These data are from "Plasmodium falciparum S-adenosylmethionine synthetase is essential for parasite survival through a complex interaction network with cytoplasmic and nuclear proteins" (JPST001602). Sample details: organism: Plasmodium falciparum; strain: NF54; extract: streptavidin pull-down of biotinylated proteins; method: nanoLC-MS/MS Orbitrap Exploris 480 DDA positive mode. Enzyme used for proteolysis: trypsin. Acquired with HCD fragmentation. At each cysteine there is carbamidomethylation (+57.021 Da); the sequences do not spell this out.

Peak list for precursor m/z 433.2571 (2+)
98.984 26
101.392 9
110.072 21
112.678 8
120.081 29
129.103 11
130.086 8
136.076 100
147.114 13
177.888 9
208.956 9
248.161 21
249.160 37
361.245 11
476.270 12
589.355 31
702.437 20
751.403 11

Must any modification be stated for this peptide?
Negative.

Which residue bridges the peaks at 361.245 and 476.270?
That is a gap of 115.025, so it matches aspartate (D) (residue mass 115.027).

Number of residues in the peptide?
A total of 7 residues.

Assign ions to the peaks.
147.114 is y1; 248.161 is y2; 361.245 is y3; 476.270 is y4; 589.355 is y5; 702.437 is y6; 129.103 is y1-H2O; 130.086 is y1-NH3; 249.160 is a2; 136.076 is Imm-Y

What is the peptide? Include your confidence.
YLLDITK [good]